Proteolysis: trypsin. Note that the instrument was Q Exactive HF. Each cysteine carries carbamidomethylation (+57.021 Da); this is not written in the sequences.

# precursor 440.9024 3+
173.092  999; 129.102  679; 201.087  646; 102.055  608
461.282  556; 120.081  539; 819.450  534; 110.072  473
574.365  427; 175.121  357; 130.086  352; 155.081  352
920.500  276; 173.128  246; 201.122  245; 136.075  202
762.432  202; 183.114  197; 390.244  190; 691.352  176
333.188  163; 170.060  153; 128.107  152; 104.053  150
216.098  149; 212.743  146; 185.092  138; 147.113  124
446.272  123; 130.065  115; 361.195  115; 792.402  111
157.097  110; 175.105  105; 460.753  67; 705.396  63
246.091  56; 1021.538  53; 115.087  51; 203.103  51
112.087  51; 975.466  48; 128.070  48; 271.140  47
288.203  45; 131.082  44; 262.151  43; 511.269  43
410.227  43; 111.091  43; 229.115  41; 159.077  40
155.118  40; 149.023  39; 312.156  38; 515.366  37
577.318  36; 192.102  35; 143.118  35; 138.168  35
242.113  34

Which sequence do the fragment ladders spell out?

Precursor at m/z 440.9024 and 3+, hence neutral mass 1319.685 Da.

Starting from water plus a proton (19.018), the y series reads from the C-terminus:
y1 147.113: +128.095 = K
y3 390.244: +243.131 = possibly D + K, or R + S
y4 461.282: +71.038 = A
y5 574.365: +113.083 = L/I
y6 705.396: +131.031 = M
y7 762.432: +57.036 = G
y8 819.450: +57.018 = G
y9 920.500: +101.050 = T
y10 1021.538: +101.038 = T
Delta mass, final y ion to intact peptide (MH+): 299.15 = possibly L/I + W

So far the sequence reads {299.15}TTGGMLA{243.131}K, with masses in place of the unread parts. L = Leu or Ile.

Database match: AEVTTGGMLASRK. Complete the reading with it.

299.15 Da is AEV, whose residues add up to 299.148.
243.131 Da is SR, whose residues add up to 243.133.
The peptide's calculated mass is 1319.687 Da.

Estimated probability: 0.99
Fragment annotation: 147.113 is y(1) | 390.244 is y(3) | 461.282 is y(4) | 574.365 is y(5) | 705.396 is y(6) | 762.432 is y(7) | 819.450 is y(8) | 410.227 is y(8)++ | 920.500 is y(9) | 460.753 is y(9)++ | 1021.538 is y(10) | 511.269 is y(10)++ | 201.087 is b(2) | 129.102 is y(1)-H2O | 130.086 is y(1)-NH3 | 173.092 is a(2) | 131.082 is internal-TG-CO | 159.077 is internal-TG | 173.128 is internal-VT-CO | 183.114 is internal-VT-H2O | 185.092 is internal-TT-H2O | 201.122 is internal-VT | 203.103 is internal-TT | 216.098 is internal-TGG | 246.091 is internal-GGM | 102.055 is imm. E | 104.053 is imm. M | 112.087 is imm. R-NH3